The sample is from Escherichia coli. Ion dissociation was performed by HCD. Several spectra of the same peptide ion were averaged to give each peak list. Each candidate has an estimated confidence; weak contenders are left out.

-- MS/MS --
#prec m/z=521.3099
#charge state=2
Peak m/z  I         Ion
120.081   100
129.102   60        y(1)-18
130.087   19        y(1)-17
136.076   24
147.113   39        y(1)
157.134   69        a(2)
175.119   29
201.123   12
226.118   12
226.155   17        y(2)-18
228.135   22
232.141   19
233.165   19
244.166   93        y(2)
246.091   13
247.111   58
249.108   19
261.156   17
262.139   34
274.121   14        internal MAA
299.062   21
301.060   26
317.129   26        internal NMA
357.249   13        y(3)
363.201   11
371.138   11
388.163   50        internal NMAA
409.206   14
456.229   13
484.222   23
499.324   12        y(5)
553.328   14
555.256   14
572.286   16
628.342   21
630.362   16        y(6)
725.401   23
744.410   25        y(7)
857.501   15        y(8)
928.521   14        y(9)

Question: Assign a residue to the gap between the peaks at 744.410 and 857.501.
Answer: A gap of 113.091 fits leucine or isoleucine (L/I), residue mass 113.084.

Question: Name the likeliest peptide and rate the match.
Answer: IALNMAAIPK
Assignment confidence: 99%

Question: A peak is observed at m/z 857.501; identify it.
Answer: The peak at m/z 857.501 comes from y(8), that is, the last 8 residues (LNMAAIPK), charge 1+.

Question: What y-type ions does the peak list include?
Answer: y1, y2, y3, y5, y6, y7, y8 and y9.

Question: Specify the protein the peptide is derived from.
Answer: DNA-binding transcriptional regulator NtrC (glnG, P0AFB8), residues 193 to 202.